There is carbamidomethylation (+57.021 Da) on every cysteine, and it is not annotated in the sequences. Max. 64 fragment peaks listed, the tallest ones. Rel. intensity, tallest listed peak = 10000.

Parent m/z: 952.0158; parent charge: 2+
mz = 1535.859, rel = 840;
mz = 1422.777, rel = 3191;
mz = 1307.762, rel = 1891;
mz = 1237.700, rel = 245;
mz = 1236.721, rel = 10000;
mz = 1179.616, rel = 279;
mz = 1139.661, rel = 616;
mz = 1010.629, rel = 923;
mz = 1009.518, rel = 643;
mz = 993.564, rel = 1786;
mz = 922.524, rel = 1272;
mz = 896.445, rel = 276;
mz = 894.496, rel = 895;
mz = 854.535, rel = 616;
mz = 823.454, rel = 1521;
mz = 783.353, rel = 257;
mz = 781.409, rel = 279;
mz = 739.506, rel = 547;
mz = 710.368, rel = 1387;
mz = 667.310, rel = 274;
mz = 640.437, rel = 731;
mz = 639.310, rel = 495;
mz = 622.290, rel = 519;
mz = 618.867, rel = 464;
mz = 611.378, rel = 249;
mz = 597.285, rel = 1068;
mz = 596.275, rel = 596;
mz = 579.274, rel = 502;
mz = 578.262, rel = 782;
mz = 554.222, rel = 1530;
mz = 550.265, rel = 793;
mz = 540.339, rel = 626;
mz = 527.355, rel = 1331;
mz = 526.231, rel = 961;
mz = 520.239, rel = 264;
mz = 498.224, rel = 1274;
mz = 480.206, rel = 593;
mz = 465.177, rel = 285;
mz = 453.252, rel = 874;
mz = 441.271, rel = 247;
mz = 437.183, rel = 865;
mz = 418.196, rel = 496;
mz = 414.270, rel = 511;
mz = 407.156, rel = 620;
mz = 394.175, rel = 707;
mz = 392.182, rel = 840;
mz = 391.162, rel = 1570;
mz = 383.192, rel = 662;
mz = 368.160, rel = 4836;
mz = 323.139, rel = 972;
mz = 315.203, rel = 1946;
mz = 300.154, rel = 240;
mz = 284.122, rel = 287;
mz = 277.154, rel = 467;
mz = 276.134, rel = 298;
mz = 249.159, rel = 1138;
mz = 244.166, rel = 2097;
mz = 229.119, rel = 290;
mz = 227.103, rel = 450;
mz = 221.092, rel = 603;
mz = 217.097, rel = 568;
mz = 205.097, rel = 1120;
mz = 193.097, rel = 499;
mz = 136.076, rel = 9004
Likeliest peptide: FGYIDAPEGVDVILVAPK
Confidence: 0.99
Could also be: none
Modifications: none; Chemical formula: C90H139N19O26; Theoretical neutral mass: 1902.0139 Da; Explained intensity: 68%; Backbone bonds with an ion: 14 of 17; Neutral mass: 1902.017 Da; Residues the ladder does not order: F1-G2, G9-V10, P17-K18
Assigned peaks:
  136.076 immonium Y
  193.097 int(GY-CO)
  205.097 b2
  221.092 int(GY)
  227.103 int(PE)
  229.119 int(ID)
  244.166 y2
  249.159 int(YI-CO)
  277.154 int(YI)
  284.122 int(DAP)
  300.154 int(IDA)
  315.203 y3
  368.160 b3
  383.192 int(PEGV)
  392.182 int(YID)
  414.270 y4
  441.271 int(DVIL)
  527.355 y5
  578.262 b5-H2O
  596.275 b5
  597.285 int(PEGVDV)
  618.867 y12 2+
  639.310 a6
  640.437 y6
  667.310 b6
  739.506 y7
  854.535 y8
  1010.629 y10
  1139.661 y11
  1236.721 y12
  1307.762 y13
  1422.777 y14
  1535.859 y15

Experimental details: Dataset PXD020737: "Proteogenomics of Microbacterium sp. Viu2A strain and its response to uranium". Derived from Microbacterium sp. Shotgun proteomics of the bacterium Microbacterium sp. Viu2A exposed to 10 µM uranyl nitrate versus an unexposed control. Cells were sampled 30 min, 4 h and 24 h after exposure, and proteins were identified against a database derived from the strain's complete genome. Conditions of this sample: strain: Viu2A. Enzyme: trypsin. Measured on Q Exactive HF.